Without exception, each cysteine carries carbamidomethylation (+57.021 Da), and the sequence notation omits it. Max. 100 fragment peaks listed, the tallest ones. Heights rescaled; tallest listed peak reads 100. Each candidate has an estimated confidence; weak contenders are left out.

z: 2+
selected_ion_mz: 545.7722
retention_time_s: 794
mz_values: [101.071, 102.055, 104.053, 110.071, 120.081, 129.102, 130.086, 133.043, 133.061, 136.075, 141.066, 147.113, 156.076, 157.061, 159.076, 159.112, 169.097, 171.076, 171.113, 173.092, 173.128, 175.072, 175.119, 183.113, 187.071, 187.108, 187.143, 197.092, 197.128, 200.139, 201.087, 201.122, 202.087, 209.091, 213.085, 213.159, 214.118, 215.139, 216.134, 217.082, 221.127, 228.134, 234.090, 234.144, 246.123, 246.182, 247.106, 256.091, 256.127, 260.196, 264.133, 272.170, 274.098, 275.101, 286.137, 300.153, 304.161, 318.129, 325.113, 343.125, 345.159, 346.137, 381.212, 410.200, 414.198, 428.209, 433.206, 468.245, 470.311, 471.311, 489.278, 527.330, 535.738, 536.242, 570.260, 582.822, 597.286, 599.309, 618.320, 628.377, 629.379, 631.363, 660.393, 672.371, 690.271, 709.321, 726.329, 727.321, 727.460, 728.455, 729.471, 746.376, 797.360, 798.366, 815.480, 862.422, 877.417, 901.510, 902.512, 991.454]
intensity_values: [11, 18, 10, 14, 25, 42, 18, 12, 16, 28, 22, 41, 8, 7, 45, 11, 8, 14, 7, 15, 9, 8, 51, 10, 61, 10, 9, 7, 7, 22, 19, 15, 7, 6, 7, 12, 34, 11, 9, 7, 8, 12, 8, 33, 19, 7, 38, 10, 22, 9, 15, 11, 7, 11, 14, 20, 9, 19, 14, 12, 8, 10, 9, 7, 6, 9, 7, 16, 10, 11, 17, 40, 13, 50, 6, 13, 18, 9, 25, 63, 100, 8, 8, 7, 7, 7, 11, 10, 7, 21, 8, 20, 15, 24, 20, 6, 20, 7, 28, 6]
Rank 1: VNMQEGSGLR
Probability: 90%
Chemical formula: C43H75N15O16S; Calculated monoisotopic mass: 1089.5237 Da; Error: +5.6 ppm; Matched intensity: 14%; Cleavages seen: 6 of 9; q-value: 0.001; Residues the ladder does not order: G6-L9
Fragment annotation: imm. Q (101.071); imm. E (102.055); imm. M (104.053); y1+ (175.119); b2-NH3+ (197.092); b2+ (214.118); b3+ (345.159); y5+ (489.278); y6+ (618.320); y7+ (746.376); y8+ (877.417); y9+ (991.454)
Likely co-fragmented peptide: QYAEESFSK/2 at m/z 544.75, with y1+ (147.113); y2+ (234.144); y3+ (381.212); y4+ (468.245); y5+ (597.286); y6+ (726.329)

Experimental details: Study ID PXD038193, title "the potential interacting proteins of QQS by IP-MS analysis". The sample under study is from Arabidopsis thaliana. Conditions of this sample: material: anthers; time: flower stage 12-15; genotype: QQS overexpression (35S:QQS-Flag); extract: anti-FLAG immunoprecipitation. The digest was prepared with trypsin. Fragment spectra were generated by HCD and measured on LTQ.